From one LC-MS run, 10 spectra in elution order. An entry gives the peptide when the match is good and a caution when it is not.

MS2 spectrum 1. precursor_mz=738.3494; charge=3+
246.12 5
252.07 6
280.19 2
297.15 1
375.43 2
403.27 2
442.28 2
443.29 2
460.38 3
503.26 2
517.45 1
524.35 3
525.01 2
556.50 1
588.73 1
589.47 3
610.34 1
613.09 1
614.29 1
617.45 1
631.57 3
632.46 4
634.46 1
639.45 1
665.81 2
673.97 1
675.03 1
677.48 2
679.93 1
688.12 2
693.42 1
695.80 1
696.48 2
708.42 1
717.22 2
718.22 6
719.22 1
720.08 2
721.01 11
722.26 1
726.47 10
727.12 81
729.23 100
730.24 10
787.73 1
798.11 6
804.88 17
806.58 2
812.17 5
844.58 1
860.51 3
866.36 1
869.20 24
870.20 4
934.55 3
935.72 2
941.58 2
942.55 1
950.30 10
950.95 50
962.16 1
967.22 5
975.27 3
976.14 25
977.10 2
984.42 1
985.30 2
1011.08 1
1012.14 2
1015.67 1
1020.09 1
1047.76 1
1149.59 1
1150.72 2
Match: [Carbamidomethyl]-QKYEESQSELESSQKEAR, 0.60; alternatively QK[Carbamidomethyl]YEESQSELESSQKEAR, 0.10; alternatively another sequence or form, 0.30
These differ only in where the modification sits.
Peak labels for the leading candidate: 246.12 y2, 252.07 y4++, 524.35 y9++, 632.46 y11++, 717.22 b5-H2O, 869.20 y15++, 934.55 y8, 935.72 y8 M+1, 950.30 b7

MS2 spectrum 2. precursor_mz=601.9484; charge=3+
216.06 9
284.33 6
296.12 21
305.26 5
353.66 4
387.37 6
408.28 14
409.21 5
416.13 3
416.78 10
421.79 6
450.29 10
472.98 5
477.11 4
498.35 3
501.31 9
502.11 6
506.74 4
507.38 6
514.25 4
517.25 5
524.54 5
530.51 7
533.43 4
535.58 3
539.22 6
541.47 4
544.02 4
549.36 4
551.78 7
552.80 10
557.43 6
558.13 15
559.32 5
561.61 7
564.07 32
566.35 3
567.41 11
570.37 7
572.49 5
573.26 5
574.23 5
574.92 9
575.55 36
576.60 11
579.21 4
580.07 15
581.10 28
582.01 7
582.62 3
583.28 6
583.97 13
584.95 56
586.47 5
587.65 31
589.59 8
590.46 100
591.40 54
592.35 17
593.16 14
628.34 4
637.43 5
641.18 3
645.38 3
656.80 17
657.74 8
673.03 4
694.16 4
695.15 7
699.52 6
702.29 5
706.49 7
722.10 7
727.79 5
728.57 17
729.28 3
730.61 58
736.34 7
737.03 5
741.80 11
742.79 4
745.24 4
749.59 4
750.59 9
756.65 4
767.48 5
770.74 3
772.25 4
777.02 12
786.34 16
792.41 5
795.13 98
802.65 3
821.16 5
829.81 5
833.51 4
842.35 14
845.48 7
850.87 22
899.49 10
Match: NTEFYHIPTHSD[Carbamidomethyl]ASK, 0.40; alternatively NTEFYHIPTH[Carbamidomethyl]SDASK, 0.30; alternatively NTEFYH[Carbamidomethyl]IPTHSDASK, 0.15; alternatively another sequence or form, 0.15
These differ only in where the modification sits.
Peak labels for the leading candidate: 216.06 b2, 305.26 y3, 450.29 y8++, 564.07 y5 or y14+++, 575.55 y10++, 656.80 y11++, 730.61 y12++, 750.59 b12++, 777.02 b13-H2O++, 792.41 b6, 795.13 y13++, 899.49 y8

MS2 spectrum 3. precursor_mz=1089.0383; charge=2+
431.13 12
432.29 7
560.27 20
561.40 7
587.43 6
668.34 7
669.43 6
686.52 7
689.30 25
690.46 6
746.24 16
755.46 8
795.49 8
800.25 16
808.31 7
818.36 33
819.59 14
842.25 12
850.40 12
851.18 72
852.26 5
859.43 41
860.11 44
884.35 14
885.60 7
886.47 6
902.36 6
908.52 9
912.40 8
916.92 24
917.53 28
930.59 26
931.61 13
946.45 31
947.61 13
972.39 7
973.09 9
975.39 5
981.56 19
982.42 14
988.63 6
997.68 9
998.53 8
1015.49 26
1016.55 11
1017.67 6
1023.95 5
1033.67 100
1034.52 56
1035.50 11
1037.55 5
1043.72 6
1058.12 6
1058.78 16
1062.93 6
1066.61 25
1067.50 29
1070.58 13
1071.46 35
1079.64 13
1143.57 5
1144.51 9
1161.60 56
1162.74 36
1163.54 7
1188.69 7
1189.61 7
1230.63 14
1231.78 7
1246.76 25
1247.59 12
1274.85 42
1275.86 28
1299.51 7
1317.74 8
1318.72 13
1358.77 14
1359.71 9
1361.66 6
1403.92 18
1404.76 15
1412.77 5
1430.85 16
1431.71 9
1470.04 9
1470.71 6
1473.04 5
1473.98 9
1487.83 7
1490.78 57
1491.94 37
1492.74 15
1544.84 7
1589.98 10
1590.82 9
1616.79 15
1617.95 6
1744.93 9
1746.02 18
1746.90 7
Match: TLEDQVSELKSKEEEQQR picked at isotope +1, 0.90
Peak labels: 431.13 y3 or a4, 560.27 y4, 561.40 y4 M+1, 668.34 b6-H2O, 689.30 y5, 690.46 y5 M+1, 755.46 b7-H2O, 795.49 y13++, 818.36 y6, 859.43 y14++, 884.35 b8-H2O, 902.36 b8, 916.92 y15++, 946.45 y7, 947.61 y7 M+1, 981.56 y16++, 1015.49 b9, 1016.55 b9 M+1, 1033.67 y8, 1034.52 y8 M+1, 1079.64 precursor-H2O++, 1161.60 y9, 1162.74 y9 M+1, 1230.63 b11, 1231.78 b11 M+1, 1274.85 y10, 1275.86 y10 M+1, 1358.77 b12, 1359.71 b12 M+1, 1470.71 b13-NH3, 1487.83 b13, 1490.78 y12, 1491.94 y12 M+1, 1616.79 b14, 1617.95 b14 M+1

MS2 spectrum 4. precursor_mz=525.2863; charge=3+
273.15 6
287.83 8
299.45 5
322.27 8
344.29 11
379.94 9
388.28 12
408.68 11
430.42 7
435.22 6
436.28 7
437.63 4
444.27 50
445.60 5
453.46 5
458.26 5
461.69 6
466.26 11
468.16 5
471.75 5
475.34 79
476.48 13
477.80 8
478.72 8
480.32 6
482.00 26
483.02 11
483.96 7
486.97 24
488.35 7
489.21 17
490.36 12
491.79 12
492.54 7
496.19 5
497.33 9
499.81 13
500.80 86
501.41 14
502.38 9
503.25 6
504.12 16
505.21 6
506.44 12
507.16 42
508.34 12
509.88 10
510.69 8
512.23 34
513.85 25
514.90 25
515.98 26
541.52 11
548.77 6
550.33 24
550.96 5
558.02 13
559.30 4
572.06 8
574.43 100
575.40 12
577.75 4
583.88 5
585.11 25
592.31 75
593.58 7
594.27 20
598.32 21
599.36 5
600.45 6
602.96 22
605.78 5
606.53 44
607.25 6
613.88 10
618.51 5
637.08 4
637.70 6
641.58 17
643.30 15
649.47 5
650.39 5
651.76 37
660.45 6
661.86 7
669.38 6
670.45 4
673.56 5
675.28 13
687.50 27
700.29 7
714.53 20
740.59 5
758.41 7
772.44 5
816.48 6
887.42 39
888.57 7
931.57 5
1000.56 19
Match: SK[Carbamidomethyl]QLEDELVSLQK, 0.50; alternatively [Carbamidomethyl]-SKQLEDELVSLQK, 0.20; alternatively another sequence or form, 0.30
These differ only in where the modification sits.
Peak labels for the leading candidate: 273.15 b2, 287.83 y5++, 344.29 y6++, 379.94 b6++, 388.28 y3, 444.27 b7++, 466.26 y8++, 475.34 y4, 476.48 y4 M+1, 491.79 b8-H2O++, 497.33 b4-NH3, 500.80 b8++, 541.52 b9-H2O++, 550.33 b9++, 574.43 y5, 575.40 y5 M+1, 641.58 b11-H2O++, 643.30 b5, 651.76 y11++, 687.50 y6, 714.53 b12++, 758.41 b6, 816.48 y7, 887.42 b7, 888.57 b7 M+1, 931.57 y8, 1000.56 b8

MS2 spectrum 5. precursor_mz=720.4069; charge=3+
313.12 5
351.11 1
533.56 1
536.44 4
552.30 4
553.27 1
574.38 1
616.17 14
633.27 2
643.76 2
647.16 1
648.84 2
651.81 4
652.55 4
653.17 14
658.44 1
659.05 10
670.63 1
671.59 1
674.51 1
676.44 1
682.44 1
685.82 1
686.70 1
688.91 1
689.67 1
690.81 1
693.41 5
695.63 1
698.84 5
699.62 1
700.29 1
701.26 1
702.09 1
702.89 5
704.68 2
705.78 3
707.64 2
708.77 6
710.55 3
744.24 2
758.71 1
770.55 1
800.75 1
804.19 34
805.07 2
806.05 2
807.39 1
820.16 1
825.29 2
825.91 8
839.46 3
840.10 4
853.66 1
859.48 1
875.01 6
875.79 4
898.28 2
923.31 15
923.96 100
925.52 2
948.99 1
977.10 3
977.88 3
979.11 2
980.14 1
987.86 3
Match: IAQPAAPPARPASALNLAGPFK picked at isotope +1, 0.15; alternatively IAQ[Deamidated]PAAPPARPASALNLAGPFK, 0.10; alternatively IAQPAAPPARPASALN[Deamidated]LAGPFK, 0.05; alternatively another sequence or form, 0.70
Peak labels for the leading candidate: 313.12 b3, 552.30 b6, 553.27 b6 M+1, 616.17 y19+++, 653.17 y20-NH3+++ or y20-H2O+++, 659.05 y20+++, 804.19 y16++, 839.46 y17++, 875.01 y18++, 923.96 y19++

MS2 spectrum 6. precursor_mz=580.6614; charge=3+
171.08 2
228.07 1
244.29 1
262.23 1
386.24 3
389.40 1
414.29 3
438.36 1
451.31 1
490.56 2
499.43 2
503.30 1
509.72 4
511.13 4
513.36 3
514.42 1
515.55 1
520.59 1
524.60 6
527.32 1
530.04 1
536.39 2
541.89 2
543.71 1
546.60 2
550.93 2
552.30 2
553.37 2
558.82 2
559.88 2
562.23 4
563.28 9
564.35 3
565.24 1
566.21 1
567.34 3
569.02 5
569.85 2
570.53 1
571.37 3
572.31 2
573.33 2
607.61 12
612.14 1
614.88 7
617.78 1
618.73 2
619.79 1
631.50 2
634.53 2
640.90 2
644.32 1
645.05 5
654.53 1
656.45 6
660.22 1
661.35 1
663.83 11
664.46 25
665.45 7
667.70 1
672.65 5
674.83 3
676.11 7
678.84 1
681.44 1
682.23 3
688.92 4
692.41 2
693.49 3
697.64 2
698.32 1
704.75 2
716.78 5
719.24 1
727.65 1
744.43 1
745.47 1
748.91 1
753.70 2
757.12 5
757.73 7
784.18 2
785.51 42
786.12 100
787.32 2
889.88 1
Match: GIGWIPIGSLDQEKVK, 0.85; alternatively another sequence or form, 0.15
Peak labels: 414.29 b4, 558.82 y10++, 607.61 y11++, 663.83 y12++, 757.12 y13++, 785.51 y14++

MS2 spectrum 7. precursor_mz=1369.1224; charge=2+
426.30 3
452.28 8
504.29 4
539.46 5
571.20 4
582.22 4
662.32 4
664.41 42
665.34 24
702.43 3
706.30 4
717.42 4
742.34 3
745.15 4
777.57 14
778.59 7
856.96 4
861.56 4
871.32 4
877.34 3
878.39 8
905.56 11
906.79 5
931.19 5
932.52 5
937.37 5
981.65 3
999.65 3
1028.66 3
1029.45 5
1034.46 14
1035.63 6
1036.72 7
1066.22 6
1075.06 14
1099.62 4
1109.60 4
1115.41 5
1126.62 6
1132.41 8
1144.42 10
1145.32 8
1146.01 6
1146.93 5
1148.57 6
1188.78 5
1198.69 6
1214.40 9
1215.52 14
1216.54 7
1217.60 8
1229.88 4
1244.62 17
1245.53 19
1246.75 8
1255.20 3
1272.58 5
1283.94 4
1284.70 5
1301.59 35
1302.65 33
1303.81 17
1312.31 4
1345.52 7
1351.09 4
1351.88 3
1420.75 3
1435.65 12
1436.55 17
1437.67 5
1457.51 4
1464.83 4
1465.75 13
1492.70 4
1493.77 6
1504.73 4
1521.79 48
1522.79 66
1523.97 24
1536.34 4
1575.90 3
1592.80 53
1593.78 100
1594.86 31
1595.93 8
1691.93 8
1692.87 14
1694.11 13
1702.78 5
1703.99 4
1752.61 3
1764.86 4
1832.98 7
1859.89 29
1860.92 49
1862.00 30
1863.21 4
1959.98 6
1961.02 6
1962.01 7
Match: YFYDQC[Carbamidomethyl]PAVAGYGPIEQ[Deamidated]LPDYNR, 0.55; alternatively YFYDQC[Carbamidomethyl]PAVAGYGPIEQLPDYNR picked at isotope +1, 0.05; alternatively another sequence or form, 0.40
The 1 Da shift has two readings: isotope or deamidation.
Peak labels for the leading candidate: 452.28 y3, 571.20 b4-H2O, 664.41 y5, 665.34 y5 M+1, 717.42 b5, 777.57 y6, 778.59 y6 M+1, 877.34 b6, 931.19 y17++, 1075.06 y19++, 1126.62 b9-H2O, 1132.41 y20++, 1144.42 b9, 1145.32 b9 M+1, 1148.57 y9, 1214.40 y21++, 1215.52 b10, 1216.54 b10 M+1, 1244.62 a11, 1245.53 y10, 1272.58 b11, 1284.70 y11-H2O, 1302.65 y11, 1303.81 y11 M+1, 1435.65 b12, 1465.75 y12, 1492.70 b13, 1504.73 y13-H2O, 1522.79 y13, 1523.97 y13 M+1, 1593.78 y14, 1594.86 y14 M+1, 1692.87 y15, 1702.78 b15, 1860.92 y17, 1862.00 y17 M+1

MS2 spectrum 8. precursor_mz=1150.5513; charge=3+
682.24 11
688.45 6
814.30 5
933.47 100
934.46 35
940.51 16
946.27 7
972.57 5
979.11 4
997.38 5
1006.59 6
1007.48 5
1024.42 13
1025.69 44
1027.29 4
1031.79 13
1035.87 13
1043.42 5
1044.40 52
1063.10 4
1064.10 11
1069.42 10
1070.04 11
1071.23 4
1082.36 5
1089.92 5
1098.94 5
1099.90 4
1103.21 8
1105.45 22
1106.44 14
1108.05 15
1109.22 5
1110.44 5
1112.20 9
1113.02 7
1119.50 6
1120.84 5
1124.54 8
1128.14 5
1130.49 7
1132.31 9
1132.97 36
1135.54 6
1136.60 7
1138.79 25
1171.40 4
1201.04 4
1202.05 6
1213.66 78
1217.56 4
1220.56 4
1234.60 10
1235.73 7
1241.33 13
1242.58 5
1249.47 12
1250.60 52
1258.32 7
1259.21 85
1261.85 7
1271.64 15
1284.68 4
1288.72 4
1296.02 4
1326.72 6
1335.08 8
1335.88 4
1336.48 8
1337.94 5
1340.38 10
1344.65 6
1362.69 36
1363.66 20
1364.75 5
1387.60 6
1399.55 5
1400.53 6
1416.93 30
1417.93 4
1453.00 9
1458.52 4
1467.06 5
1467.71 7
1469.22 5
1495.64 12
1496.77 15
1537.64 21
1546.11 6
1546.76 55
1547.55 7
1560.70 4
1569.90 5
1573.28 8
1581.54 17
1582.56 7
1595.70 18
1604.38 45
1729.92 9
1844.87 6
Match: not identified

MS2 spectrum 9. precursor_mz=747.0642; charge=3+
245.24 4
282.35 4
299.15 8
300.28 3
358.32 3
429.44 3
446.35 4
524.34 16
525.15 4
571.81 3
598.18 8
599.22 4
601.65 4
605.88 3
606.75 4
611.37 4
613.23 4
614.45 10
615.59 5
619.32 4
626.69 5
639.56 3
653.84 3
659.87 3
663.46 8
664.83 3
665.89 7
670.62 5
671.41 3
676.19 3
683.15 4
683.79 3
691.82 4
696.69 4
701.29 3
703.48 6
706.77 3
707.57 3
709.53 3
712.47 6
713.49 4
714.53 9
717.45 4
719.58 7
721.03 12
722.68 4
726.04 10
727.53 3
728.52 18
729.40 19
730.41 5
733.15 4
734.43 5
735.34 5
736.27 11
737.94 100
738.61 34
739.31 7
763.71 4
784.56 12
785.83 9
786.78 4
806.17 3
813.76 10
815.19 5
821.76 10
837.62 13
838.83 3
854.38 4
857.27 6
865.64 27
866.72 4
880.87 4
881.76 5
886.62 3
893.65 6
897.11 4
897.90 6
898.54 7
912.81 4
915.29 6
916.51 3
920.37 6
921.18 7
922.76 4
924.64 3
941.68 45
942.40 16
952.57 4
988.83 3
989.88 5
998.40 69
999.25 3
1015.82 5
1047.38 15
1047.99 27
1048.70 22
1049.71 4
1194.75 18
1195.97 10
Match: MLISSE[Carbamidomethyl]DVLHSWAVPSLGLK, 0.45; alternatively MLISSED[Carbamidomethyl]VLHSWAVPSLGLK, 0.20; alternatively MLISSEDVLH[Carbamidomethyl]SWAVPSLGLK, 0.05; alternatively another sequence or form, 0.30
These differ only in where the modification sits.
Peak labels for the leading candidate: 245.24 b2, 358.32 b3, 598.18 y11++, 614.45 y6, 615.59 y6 M+1, 728.52 b12++, 784.56 y8, 813.76 b14++, 941.68 y17++, 998.40 y18++, 1047.38 b19++, 1194.75 y11

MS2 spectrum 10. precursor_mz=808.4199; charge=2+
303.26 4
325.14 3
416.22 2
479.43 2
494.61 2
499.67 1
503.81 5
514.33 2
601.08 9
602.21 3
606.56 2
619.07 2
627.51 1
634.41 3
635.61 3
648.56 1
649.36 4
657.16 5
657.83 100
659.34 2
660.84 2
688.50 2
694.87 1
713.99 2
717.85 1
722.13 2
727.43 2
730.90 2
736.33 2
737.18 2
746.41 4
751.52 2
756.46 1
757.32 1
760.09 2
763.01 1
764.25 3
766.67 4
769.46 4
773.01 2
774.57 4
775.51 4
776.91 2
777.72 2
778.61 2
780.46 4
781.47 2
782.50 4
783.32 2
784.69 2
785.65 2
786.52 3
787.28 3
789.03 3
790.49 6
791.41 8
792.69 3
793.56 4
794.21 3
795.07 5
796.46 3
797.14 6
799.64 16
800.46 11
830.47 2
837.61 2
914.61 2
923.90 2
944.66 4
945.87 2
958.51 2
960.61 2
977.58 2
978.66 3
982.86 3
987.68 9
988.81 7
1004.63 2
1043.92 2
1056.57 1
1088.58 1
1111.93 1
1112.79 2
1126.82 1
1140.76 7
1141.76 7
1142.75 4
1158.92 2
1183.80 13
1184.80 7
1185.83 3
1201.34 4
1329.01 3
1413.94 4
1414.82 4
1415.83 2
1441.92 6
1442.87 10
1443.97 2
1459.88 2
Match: no reliable match

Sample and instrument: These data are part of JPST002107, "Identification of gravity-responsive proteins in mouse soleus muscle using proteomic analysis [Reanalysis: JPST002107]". In terms of species, the sample is from Mus musculus. Proteins were proteolysed with trypsin. These are CID spectra acquired on LTQ Orbitrap Elite. Fragment masses are of low resolution, good to about 0.5 m/z.